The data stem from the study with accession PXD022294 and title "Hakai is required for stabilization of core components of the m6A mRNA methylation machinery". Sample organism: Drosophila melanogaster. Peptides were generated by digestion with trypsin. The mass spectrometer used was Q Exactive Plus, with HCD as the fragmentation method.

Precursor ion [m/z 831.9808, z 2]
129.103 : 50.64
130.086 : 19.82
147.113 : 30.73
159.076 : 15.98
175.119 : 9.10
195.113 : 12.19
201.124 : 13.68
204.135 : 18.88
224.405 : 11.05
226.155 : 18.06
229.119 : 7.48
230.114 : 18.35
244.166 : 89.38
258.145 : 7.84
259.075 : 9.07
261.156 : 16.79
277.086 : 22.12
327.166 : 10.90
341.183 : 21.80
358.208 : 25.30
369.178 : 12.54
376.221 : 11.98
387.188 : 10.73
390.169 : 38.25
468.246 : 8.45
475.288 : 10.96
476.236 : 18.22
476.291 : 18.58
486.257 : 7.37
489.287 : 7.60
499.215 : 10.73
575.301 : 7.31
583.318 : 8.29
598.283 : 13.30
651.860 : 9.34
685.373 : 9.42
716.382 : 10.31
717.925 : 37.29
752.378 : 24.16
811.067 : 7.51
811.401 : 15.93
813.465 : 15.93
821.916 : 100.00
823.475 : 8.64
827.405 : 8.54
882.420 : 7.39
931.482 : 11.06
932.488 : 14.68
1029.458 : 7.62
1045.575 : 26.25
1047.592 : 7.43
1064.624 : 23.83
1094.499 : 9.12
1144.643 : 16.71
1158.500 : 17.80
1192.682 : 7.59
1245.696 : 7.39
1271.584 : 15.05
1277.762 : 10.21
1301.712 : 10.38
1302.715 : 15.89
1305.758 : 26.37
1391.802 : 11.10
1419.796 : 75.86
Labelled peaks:
y1 +K: 147.113
y2 +P: 244.166
y3 +N: 358.208
y10: 1064.624
y14^2: 717.925
b2 +VE: 229.119
b4 +GT: 387.188
b5 +V: 486.257
b13: 1305.758
b14 +N: 1419.796
y1-H2O: 129.103
y1-NH3: 130.086
y2-H2O: 226.155
y3-NH3: 341.183
y10-NH3: 1047.592
b4-H2O: 369.178
b5-H2O: 468.246
a2: 201.124
a3: 258.145
a13: 1277.762
a14: 1391.802
p-NH3^2: 823.475
Proposed sequence: VEGTVIPRPAATINPK
Conf.: high, 99%
Chemical formula: C74H127N21O22 | Backbone bonds with an ion: 7 of 15 | Source protein: Aspartyl-tRNA synthetase, mitochondrial, isoform D (AspRS-m, M9PDL2) | Neutral mass: 1661.947 Da | Order not shown by the fragments: V1-E2, G3-T4, P7-I13
Further peaks fit a co-eluting peptide: M[+15.9949]ELIEM[+15.9949]SGYVAEEK, 2+, precursor 830.88. Ions: b2 277.086, b3 390.169, y4 476.236, y5 575.301, y8 882.420, y9 1029.458, y10 1158.500, y11 1271.584